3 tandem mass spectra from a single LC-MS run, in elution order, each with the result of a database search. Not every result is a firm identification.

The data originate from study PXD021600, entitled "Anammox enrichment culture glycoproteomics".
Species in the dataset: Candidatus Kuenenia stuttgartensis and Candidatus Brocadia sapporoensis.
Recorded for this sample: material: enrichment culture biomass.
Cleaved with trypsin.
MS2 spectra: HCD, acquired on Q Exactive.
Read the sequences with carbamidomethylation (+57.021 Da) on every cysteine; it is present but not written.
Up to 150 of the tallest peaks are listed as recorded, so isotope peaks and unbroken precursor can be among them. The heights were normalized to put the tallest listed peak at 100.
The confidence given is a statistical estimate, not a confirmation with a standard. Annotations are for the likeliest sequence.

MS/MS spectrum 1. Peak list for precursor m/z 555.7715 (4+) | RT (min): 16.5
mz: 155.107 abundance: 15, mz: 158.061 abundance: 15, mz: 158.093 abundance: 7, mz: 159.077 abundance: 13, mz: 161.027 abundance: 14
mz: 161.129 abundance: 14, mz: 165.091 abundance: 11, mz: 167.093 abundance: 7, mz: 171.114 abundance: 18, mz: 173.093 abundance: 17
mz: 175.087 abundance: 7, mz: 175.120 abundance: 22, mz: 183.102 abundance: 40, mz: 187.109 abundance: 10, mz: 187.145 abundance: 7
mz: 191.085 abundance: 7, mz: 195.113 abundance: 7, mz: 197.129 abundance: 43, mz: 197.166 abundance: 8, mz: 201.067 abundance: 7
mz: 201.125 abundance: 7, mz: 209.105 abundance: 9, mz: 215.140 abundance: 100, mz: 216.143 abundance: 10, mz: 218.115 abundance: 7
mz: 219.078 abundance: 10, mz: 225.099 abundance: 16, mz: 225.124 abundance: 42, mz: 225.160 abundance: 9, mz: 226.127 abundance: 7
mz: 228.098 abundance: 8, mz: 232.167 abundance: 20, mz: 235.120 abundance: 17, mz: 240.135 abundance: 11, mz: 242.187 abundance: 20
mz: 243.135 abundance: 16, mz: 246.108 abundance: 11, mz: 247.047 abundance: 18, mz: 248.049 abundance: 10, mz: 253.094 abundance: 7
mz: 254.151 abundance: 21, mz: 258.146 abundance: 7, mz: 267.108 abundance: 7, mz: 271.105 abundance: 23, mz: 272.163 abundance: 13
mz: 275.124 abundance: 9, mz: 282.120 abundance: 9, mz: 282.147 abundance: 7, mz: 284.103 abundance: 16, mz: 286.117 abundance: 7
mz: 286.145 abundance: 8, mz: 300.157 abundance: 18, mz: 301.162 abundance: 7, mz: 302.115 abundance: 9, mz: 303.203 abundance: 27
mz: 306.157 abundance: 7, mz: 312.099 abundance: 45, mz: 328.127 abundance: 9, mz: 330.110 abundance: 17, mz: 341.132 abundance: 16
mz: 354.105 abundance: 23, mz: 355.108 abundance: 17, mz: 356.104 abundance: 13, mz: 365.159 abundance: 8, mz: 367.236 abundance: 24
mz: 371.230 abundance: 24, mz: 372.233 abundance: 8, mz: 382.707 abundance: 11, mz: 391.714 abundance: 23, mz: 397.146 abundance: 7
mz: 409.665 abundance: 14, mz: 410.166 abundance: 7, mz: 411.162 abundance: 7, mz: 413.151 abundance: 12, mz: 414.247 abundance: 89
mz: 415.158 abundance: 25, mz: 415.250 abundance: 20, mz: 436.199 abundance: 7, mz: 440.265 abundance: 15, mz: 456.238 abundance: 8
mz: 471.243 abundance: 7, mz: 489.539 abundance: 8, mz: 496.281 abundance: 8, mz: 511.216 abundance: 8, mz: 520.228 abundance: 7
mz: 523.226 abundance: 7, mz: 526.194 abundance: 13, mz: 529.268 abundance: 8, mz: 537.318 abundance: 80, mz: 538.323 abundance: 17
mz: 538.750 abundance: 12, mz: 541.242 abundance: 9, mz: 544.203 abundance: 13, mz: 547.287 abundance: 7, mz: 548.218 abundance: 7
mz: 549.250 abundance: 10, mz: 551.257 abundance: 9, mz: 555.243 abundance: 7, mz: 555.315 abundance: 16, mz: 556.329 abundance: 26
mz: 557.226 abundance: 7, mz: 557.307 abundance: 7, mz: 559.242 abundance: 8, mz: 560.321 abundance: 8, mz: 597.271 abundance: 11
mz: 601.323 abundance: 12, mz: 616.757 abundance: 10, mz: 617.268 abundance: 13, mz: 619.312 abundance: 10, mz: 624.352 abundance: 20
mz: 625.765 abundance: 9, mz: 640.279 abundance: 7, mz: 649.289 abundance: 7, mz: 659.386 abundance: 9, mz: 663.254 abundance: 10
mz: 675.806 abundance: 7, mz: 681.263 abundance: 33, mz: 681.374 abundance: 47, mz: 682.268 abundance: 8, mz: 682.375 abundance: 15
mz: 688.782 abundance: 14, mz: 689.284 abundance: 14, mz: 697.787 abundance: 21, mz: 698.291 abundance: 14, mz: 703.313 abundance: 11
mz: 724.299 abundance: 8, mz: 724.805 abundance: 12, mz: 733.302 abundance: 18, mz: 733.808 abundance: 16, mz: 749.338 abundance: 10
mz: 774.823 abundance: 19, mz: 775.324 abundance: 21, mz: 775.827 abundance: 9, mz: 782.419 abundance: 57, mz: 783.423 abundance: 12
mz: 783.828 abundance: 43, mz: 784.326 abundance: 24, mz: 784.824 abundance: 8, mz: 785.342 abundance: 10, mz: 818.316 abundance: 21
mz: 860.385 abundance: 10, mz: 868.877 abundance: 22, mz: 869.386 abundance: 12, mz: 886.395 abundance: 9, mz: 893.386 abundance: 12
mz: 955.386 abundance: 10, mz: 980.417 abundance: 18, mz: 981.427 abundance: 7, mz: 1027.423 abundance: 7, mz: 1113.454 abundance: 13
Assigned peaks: y2 = 271.105, y3 = 328.127, y4 = 415.158, y5 = 544.203, y6 = 681.263, y6++ = 341.132, y7 = 818.316, y7++ = 409.665, y8 = 955.386, y10 = 1113.454, y11++ = 625.765, y13++ = 697.787, y14++ = 733.302, y15++ = 783.828, y17++ = 868.877, b2 = 242.187, b3 = 371.230, y2-H2O = 253.094, y4-H2O = 397.146, y5-H2O = 526.194, y6-H2O = 663.254, y10-H2O++ = 548.218, y11-H2O++ = 616.757, y13-H2O++ = 688.782, y14-H2O++ = 724.299, y15-H2O++ = 774.823, b2-NH3 = 225.160, b13-H2O++ = 624.352, internal GIT-H2O = 254.151, internal GIT = 272.163, internal GSH = 282.120, internal ELG-H2O = 282.147, internal ELG = 300.157, internal HESG = 411.162, internal ELG iso1 = 301.162, b3 iso1 = 372.233, y7++ iso1 = 410.166, y6 iso1 = 682.268, y13-H2O++ iso1 = 689.284, y13++ iso1 = 698.291, y14-H2O++ iso1 = 724.805, y14++ iso1 = 733.808, y15-H2O++ iso1 = 775.324, y15-H2O++ iso2 = 775.827, y15++ iso1 = 784.326, y15++ iso2 = 784.824, y17++ iso1 = 869.386
Candidate: LKELGITAGSHSAHHHESGHD
Estimated confidence: 0.99
Alternative assignments: none in contention
Explained intensity: 30%
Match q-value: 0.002
Measured neutral mass: 2219.057 Da

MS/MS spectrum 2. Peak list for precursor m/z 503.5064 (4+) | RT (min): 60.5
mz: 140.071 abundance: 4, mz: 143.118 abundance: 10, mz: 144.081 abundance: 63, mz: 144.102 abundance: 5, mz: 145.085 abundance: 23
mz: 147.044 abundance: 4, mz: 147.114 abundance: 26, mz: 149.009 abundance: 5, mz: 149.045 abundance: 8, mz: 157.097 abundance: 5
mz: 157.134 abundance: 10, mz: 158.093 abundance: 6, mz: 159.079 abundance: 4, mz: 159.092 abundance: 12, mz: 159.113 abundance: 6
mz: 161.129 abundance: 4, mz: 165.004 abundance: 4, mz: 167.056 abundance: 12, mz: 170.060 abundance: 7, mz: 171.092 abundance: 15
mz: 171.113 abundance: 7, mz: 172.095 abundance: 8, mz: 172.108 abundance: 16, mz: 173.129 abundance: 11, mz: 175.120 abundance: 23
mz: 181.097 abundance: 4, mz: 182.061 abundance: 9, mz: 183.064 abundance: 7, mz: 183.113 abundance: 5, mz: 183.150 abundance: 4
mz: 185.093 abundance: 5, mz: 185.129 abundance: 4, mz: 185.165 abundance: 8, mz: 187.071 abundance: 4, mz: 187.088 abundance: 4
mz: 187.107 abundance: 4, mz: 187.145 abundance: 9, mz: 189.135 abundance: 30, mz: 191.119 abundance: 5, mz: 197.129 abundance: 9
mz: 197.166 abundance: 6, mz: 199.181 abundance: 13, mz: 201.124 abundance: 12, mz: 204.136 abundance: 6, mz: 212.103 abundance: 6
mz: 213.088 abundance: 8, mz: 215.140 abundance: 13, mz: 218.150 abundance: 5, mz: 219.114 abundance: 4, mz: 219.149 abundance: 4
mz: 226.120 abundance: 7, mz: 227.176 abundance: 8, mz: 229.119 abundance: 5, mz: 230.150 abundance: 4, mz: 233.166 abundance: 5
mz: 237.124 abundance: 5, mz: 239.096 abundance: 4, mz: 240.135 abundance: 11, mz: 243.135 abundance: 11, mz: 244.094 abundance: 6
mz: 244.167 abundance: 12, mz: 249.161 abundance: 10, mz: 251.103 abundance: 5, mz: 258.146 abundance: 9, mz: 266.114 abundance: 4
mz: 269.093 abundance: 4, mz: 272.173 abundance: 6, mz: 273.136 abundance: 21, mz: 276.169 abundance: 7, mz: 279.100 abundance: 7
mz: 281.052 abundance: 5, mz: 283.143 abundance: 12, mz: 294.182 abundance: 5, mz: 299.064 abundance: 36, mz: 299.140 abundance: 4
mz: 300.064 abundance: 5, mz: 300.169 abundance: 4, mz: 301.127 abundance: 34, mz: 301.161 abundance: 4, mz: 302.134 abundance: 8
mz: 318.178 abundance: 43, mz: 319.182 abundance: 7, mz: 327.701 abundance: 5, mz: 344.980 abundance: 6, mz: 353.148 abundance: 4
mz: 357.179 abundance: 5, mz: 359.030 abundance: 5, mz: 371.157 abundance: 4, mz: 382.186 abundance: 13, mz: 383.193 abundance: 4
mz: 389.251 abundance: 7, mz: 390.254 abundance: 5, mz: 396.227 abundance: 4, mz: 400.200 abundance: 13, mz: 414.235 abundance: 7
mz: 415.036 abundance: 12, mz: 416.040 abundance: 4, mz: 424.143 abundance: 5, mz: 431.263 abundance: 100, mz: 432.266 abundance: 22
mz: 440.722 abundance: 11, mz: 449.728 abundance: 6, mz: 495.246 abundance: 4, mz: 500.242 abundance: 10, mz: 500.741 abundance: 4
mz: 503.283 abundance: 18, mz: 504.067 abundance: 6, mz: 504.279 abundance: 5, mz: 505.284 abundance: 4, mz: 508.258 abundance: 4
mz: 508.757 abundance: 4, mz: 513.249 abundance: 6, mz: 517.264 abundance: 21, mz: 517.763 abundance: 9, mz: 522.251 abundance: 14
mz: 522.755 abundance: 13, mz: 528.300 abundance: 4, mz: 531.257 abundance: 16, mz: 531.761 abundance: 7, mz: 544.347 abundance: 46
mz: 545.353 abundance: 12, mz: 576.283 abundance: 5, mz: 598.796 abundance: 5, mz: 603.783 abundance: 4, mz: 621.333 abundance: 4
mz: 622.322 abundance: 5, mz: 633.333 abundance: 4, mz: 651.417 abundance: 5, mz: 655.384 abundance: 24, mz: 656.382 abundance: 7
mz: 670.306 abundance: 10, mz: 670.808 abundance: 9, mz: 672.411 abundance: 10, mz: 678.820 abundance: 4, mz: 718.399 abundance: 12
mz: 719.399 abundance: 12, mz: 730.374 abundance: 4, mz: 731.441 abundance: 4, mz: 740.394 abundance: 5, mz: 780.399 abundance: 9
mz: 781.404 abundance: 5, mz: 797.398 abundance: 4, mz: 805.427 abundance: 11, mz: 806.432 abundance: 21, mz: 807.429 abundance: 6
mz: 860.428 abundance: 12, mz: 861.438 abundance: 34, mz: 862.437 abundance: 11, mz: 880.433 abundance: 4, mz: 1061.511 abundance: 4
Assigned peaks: y1 = 175.120, y2 = 318.178, y3 = 431.263, y4 = 544.347, y5 = 672.411, b2 = 301.127, b3 = 400.200, b4 = 528.300, b7 = 797.398, b8++ = 449.728, b9 = 1061.511, b9++ = 531.257, b11++ = 670.306, y1-NH3 = 158.093, y2-H2O = 300.169, y3-NH3 = 414.235, y5-NH3 = 655.384, y5-H2O++ = 327.701, b3-H2O = 382.186, b8-H2O = 880.433, b8-H2O++ = 440.722, b9-H2O++ = 522.251, b10-H2O++ = 603.783, a2 = 273.136, internal DQL = 357.179, internal PDGT = 371.157, y2 iso1 = 319.182, b3-H2O iso1 = 383.193, y3 iso1 = 432.266, b9-H2O++ iso1 = 522.755, b9++ iso1 = 531.761, y4 iso1 = 545.353, y5-NH3 iso1 = 656.382, b11++ iso1 = 670.808
Candidate: HYVKPDGTYYDQLLE(+14.02)R
Estimated confidence: 0.65
Alternative assignments: HYVKPDGTYYDQLLER(+14.02) (0.20)
Protein's organism: Kuenenia stuttgartiensis
Measured neutral mass: 2009.996 Da

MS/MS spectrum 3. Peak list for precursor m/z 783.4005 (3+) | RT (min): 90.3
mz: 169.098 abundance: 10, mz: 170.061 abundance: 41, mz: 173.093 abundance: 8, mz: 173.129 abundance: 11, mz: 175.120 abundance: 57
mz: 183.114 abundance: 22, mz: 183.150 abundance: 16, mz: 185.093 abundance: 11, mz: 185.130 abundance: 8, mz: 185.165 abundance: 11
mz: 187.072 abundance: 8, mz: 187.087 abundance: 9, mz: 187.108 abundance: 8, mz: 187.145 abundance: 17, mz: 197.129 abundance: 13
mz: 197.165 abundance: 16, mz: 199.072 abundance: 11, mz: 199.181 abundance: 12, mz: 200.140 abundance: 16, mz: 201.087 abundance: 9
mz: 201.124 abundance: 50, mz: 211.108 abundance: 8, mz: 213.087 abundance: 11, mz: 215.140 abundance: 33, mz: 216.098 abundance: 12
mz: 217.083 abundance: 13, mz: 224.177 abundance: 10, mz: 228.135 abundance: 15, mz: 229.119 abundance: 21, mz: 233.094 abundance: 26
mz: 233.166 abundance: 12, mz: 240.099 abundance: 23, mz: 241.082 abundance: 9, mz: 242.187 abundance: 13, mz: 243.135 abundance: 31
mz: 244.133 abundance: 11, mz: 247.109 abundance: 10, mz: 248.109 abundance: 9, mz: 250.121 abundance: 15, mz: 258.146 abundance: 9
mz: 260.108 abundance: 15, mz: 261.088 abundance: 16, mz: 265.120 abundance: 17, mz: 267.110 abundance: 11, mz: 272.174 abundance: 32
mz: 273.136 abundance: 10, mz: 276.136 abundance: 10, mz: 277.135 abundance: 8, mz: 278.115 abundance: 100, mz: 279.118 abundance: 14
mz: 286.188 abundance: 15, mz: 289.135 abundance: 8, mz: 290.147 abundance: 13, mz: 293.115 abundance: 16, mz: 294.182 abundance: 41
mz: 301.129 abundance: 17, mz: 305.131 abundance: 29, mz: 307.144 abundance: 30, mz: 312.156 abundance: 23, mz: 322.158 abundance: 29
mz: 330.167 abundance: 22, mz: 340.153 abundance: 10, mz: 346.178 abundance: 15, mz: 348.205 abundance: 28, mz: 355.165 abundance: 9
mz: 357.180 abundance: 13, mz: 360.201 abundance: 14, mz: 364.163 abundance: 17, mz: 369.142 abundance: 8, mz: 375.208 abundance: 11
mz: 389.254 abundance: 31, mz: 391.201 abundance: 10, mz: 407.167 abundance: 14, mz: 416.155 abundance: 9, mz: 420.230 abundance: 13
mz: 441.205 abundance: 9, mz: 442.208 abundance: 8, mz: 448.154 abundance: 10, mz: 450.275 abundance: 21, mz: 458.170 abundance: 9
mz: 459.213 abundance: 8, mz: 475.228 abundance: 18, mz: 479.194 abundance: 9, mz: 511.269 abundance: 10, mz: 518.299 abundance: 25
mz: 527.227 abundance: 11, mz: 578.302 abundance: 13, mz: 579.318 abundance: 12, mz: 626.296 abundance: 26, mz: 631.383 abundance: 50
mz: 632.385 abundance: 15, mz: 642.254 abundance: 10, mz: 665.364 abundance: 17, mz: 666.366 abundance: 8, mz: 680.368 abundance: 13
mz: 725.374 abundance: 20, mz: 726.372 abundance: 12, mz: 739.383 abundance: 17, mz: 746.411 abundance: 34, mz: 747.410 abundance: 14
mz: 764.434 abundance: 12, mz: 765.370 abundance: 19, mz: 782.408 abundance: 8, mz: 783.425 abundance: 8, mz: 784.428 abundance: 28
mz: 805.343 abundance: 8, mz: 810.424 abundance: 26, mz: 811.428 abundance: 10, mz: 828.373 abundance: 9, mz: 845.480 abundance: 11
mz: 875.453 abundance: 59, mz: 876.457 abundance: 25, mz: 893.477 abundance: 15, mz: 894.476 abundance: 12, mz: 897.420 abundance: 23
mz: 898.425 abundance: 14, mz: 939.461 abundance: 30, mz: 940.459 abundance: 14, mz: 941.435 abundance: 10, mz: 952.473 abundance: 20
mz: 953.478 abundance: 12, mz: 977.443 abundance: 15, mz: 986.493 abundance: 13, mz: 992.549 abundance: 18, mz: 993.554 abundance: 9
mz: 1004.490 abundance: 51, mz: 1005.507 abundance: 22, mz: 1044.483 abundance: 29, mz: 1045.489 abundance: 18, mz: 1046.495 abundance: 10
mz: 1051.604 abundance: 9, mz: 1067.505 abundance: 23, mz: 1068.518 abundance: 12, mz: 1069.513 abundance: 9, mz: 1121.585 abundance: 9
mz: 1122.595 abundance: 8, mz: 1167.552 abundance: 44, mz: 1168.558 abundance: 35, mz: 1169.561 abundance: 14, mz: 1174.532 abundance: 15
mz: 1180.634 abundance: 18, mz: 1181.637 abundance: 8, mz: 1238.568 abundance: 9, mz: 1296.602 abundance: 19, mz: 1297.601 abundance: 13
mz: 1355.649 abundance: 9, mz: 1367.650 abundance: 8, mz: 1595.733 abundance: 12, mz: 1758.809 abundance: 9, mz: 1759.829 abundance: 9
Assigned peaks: y1 = 175.120, y3 = 389.254, y4 = 518.299, y5 = 631.383, y6 = 746.411, y7 = 875.453, y8 = 1004.490, y9 = 1167.552, y10 = 1296.602, y11 = 1367.650, y13 = 1595.733, y14 = 1758.809, b2 = 242.187, b9 = 1051.604, b10 = 1180.634, y8-H2O = 986.493, y17-H2O++ = 1044.483, b2-H2O = 224.177, b5-H2O++ = 286.188, internal PLH = 348.205, internal DLET = 459.213, internal PLHY = 511.269, internal PLHYD = 626.296, internal PLHYDL = 739.383, y5 iso1 = 632.385, y6 iso1 = 747.410, y7 iso1 = 876.457, y9 iso1 = 1168.558, y9 iso2 = 1169.561, b10 iso1 = 1181.637, y10 iso1 = 1297.601
Candidate: KIPLHYDLAEYEEDLETIR via the M+1 peak
Estimated confidence: 0.99
Alternative assignments: none in contention
Explained intensity: 28%
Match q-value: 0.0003
Measured neutral mass: 2347.180 Da (M+1 peak)